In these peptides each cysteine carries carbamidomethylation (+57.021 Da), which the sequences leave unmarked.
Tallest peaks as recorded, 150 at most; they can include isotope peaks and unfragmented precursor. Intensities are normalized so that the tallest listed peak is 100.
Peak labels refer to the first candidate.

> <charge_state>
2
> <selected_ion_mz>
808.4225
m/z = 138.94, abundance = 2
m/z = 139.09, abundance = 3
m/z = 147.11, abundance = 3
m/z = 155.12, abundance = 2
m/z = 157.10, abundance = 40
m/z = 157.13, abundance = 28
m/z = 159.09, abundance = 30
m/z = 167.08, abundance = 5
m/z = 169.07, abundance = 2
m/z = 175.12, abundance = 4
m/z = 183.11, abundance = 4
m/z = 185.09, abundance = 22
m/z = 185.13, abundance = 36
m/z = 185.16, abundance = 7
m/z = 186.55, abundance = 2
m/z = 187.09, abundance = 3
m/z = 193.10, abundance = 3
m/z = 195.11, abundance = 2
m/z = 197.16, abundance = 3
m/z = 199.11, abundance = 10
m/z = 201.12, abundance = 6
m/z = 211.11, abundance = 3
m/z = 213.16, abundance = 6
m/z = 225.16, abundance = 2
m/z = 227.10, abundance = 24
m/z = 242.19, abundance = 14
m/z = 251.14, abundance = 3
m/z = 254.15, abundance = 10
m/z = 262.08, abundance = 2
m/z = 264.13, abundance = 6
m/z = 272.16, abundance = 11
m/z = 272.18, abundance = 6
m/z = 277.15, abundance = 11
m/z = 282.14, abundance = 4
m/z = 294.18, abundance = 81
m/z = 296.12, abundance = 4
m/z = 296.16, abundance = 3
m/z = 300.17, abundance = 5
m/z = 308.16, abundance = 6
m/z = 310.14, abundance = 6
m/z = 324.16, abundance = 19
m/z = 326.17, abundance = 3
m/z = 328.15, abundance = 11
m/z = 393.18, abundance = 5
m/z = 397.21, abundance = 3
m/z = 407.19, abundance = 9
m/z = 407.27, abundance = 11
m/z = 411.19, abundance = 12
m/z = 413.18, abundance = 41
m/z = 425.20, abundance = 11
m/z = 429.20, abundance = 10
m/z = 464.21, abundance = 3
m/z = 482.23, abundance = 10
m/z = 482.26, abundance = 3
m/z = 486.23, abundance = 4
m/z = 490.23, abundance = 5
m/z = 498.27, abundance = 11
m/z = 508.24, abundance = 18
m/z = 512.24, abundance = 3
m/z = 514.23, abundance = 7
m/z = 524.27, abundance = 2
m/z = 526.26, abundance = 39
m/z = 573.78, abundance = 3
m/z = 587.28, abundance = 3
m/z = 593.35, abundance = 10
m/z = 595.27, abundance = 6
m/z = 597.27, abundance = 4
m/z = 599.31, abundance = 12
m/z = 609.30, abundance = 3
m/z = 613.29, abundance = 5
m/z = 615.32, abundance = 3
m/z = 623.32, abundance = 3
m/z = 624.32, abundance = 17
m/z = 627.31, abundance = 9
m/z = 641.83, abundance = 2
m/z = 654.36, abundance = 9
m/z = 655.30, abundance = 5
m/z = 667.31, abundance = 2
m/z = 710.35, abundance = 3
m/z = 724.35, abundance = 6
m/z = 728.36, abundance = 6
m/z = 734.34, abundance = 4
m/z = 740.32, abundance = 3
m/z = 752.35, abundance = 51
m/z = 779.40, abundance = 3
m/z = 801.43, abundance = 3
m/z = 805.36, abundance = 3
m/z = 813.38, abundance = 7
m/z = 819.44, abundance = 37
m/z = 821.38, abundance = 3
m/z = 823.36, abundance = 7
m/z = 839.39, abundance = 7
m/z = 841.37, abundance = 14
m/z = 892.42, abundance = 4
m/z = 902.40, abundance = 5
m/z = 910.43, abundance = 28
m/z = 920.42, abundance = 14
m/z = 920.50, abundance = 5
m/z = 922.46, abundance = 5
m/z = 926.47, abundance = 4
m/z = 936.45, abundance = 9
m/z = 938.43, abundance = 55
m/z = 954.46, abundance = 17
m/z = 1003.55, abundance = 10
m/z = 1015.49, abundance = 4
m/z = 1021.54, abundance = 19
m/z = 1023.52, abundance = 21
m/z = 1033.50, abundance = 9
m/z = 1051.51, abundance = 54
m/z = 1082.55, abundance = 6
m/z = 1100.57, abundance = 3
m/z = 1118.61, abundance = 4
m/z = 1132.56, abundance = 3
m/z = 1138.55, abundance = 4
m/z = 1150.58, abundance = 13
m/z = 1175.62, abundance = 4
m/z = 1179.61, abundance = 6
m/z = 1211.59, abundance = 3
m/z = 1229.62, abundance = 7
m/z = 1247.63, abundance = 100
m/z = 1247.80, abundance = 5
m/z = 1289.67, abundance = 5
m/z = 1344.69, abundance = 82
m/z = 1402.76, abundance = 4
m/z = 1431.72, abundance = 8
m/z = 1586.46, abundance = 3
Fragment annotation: 157.13 a2+, 159.09 W immonium, 185.13 b2+, 254.15 b3-H2O+, 264.13 internal SPP-H2O, 272.16 b3+, 277.15 y2-NH3+, 282.14 internal SPP, 294.18 y2+, 310.14 internal PET-H2O, 324.16 internal PPE, 328.15 internal PET, 407.27 y3+, 411.19 internal SPPE, 413.18 internal PEW, 425.20 internal PPET, 429.20 internal PETT, 514.23 internal TPEW, 593.35 y4+, 615.32 y10-H2O++, 624.32 y10++, 654.36 internal PEWIK, 655.30 internal PETTPE, 779.40 b8-H2O+, 801.43 y6-H2O+, 819.44 y6+, 1021.54 y8+, 1132.56 y9-H2O+, 1150.58 y9+, 1229.62 y10-H2O+, 1247.63 y10+, 1344.69 y11+, 1431.72 y12+
Putative IDs: {"ALSPPETTPEWIKF": "99%"}
Modifications: none; Elemental formula: C77H114N16O22; Theoretical neutral mass: 1614.8294 Da; Precursor mass error: +0.7 ppm; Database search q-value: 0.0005; Protein: Sodium/potassium-transporting ATPase subunit alpha (eat-6, Q27461); Species: Caenorhabditis elegans; Neutral mass: 1614.830 Da; Specificity: one end was not made by the enzyme; Stretches of unproven order: A1-L2, P9-E10, K13-F14

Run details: Species sampled: Caenorhabditis elegans. Conditions of this sample: strain: syp-4::ha(ie29); gfp::cosa-1(meIs8); genotype: HA-tagged SYP-4, GFP-tagged COSA-1; material: meiotic nuclei from germline; time: young adult (48 hours after L1); medium: peptone-enriched nematode growth medium with E. coli OP50; treatment: bait: anti-HA antibody (SYP-4::HA); extract: anti-HA immunoprecipitation, in-gel digestion. Peptides were generated by digestion with chymotrypsin.